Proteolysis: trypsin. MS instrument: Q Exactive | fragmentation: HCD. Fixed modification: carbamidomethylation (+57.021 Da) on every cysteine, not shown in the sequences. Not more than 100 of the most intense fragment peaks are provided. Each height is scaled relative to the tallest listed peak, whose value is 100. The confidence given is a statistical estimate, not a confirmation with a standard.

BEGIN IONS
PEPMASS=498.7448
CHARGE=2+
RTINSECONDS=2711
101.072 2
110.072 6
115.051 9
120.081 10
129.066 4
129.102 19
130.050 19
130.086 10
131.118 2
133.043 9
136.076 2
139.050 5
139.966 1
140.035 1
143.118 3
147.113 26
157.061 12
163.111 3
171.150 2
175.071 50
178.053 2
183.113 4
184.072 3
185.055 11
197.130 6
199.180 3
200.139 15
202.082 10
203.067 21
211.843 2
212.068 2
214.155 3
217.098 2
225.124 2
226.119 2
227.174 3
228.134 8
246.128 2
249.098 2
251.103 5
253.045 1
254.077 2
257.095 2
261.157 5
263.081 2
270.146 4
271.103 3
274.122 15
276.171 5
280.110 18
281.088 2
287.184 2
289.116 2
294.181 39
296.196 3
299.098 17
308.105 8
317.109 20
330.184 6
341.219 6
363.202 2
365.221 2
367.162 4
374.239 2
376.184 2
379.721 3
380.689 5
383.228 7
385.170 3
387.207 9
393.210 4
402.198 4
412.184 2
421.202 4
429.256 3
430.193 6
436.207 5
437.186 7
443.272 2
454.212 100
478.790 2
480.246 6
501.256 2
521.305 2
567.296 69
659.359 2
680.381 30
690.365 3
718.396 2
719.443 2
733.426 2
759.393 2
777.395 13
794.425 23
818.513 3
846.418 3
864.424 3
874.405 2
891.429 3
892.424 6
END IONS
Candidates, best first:
  DSNLICFK (99%)
PTMs: only the fixed ones
Monoisotopic mass: 995.4746 Da
Error: +0.4 ppm
Backbone bonds with an ion: 6 of 7
Stretches of unproven order: D1-S2
Fragment ions: immonium F = 120.081, y1-H2O = 129.102, y1-NH3 = 130.086, immonium C(cam) = 133.043, y1 = 147.113, a2 = 175.071, internal SN-H2O = 184.072, b2-H2O = 185.055, internal LI-CO = 199.180, internal NL-CO = 200.139, internal SN = 202.082, b2 = 203.067, internal LI = 227.174, internal NL = 228.134, internal IC-CO = 246.128, internal IC = 274.122, y2-H2O = 276.171, internal CF-CO = 280.110, a3 = 289.116, y2 = 294.181, b3-H2O = 299.098, internal CF = 308.105, b3 = 317.109, internal NLI = 341.219, internal LIC = 387.207, a4 = 402.198, b4-H2O = 412.184, b4 = 430.193, y3-NH3 = 437.186, y3 = 454.212, y4 = 567.296, y5 = 680.381, y6-NH3 = 777.395, y6 = 794.425, y7-NH3 = 864.424
Likely interfering peptide: QIGIQHVVVFINK/3 at m/z 498.96, with y2 = 261.157, y3 = 374.239, y4 = 521.305, y6 = 719.443, y7 = 818.513